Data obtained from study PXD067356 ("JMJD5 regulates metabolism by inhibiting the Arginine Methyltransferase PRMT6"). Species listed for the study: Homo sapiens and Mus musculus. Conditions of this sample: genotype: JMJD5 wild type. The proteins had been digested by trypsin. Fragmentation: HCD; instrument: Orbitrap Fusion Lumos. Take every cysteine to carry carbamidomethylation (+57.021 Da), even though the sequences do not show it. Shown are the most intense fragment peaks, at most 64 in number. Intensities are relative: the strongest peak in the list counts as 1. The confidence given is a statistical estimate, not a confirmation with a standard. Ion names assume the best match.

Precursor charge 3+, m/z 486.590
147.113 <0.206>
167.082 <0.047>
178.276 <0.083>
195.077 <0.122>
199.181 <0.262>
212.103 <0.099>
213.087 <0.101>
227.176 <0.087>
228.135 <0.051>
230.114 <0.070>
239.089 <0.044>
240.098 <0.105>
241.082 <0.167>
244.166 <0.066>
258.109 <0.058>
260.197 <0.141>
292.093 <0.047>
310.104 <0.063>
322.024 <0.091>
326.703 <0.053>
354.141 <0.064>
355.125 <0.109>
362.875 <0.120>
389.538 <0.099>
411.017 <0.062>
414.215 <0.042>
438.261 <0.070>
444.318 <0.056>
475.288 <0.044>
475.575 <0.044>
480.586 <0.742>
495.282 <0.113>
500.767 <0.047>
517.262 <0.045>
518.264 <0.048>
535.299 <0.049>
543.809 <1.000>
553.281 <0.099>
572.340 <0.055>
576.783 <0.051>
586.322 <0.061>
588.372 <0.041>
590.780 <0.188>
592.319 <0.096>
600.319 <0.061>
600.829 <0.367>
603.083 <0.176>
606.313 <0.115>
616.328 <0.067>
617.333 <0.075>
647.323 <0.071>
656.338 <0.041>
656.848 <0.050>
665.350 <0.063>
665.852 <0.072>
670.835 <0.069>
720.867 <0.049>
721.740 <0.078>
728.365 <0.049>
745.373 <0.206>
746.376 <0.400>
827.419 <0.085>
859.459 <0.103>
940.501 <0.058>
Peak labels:
- 147.113: y1 +K
- 260.197: y2 +L
- 475.288: y4 +SQ
- 588.372: y5 +L
- 438.261: y7 2+ +MR
- 495.282: y8 2+ +N
- 543.809: y9 2+ +P
- 362.875: y9 3+
- 600.829: y10 2+ +N
- 665.350: y11 2+ +E
- 258.109: b2 +QE
- 535.299: y9-NH3 2+
- 592.319: y10-NH3 2+
- 240.098: b2-H2O
- 241.082: b2-NH3
- 354.141: b3-H2O
- 355.125: b3-NH3
- 590.780: b10-H2O 2+
- 647.323: b11-H2O 2+
- 230.114: a2
- 480.586: precursor-H2O 3+
- 212.103: int(NP)
- 665.852: y11 2+ isotope
First choice: QENPNMRLSQLK
Assignment confidence: 99%
Calculated mass: 1456.7456 Da
Matched intensity: 54%
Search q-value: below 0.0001
Order taken from the database: M6-R7, S9-Q10